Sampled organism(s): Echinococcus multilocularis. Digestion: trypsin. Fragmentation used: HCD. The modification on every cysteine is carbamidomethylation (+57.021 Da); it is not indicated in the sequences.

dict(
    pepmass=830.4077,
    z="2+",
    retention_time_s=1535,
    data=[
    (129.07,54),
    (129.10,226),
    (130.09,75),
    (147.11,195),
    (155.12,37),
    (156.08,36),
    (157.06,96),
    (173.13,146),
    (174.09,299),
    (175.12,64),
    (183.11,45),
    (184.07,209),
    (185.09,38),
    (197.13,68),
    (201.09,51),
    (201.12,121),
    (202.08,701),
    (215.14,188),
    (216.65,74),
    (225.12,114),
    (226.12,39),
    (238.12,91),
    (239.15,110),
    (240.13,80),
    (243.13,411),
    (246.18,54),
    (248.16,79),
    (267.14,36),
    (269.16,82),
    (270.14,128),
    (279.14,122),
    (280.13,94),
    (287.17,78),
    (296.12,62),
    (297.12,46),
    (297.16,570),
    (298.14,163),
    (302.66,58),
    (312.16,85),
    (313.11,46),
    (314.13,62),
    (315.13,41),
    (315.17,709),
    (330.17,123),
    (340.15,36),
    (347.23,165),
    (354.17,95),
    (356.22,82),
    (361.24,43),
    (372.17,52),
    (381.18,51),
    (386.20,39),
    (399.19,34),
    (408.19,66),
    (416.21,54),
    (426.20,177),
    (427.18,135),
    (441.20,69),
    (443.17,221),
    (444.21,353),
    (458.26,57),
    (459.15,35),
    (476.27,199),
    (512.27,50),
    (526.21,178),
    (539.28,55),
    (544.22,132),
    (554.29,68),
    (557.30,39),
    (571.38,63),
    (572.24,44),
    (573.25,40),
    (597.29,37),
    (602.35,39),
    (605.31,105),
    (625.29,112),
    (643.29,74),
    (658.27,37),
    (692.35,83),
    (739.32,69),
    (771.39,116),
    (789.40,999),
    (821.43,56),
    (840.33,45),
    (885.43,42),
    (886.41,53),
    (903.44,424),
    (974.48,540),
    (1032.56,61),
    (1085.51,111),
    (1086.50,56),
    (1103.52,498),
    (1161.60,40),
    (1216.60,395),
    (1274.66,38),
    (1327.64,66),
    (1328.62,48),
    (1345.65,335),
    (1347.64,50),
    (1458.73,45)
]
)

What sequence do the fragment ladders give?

The neutral mass of the precursor (m/z 830.4077, 2+) is 1658.801 Da.

y-ion series, C-terminus onward, starting at 19.018 (water plus a proton):
y1 147.11: +128.09 = K
y2 246.18: +99.07 = V
y3 347.23: +101.05 = T
y4 476.27: +129.04 = E
y5 605.31: +129.04 = E
y6 692.35: +87.04 = S
y7 789.40: +97.05 = P
y8 903.44: +114.04 = N
y9 974.48: +71.04 = A
y10 1103.52: +129.04 = E
y11 1216.60: +113.08 = L/I
y12 1345.65: +129.05 = E
y13 1458.73: +113.08 = L/I
Gap between the last y ion and the whole peptide (MH+): 201.08 = possibly N + S (order not shown)

From a start of one proton (1.007), the b ions read from the N-terminal end:
b2 202.08: +201.07 = possibly N + S (order not shown)
b3 315.17: +113.09 = L/I
b4 444.21: +129.04 = E
b5 557.30: +113.09 = L/I

Partial sequence: {201.07}LELEANPSEETVK. L is written for L/I.

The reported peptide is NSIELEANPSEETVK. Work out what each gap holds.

201.07: NS, 201.075 by calculation
Its calculated mass is 1658.800 Da, and the precursor gives 1658.801.

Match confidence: 0.99
Matched peaks:
129.10 y1-H2O
130.09 y1-NH3
147.11 y1
173.13 int SI-CO
174.09 a2
183.11 int SI-H2O
184.07 b2-H2O
185.09 int PS
201.09 int EA
201.12 int SI
202.08 b2
215.14 int IE-CO
225.12 int IE-H2O
243.13 int IE
246.18 y2
287.17 a3
296.12 int PSE-H2O
297.12 int EAN-H2O
297.16 b3-H2O
298.14 b3-NH3
312.16 int SIE-H2O
314.13 int PSE
315.13 int EAN
315.17 b3
330.17 int SIE
347.23 y3
354.17 int ELE-H2O
356.22 int IEL
372.17 int ELE
386.20 y7-H2O^2
416.21 a4
426.20 b4-H2O
427.18 b4-NH3
443.17 int PSEE
444.21 b4
458.26 y4-H2O
476.27 y4
544.22 int PSEET
557.30 b5
605.31 y5
643.29 int PSEETV
692.35 y6
771.39 y7-H2O
789.40 y7
885.43 y8-H2O
886.41 y8-NH3
903.44 y8
974.48 y9
1085.51 y10-H2O
1086.50 y10-NH3
1103.52 y10
1216.60 y11
1327.64 y12-H2O
1328.62 y12-NH3
1345.65 y12
1458.73 y13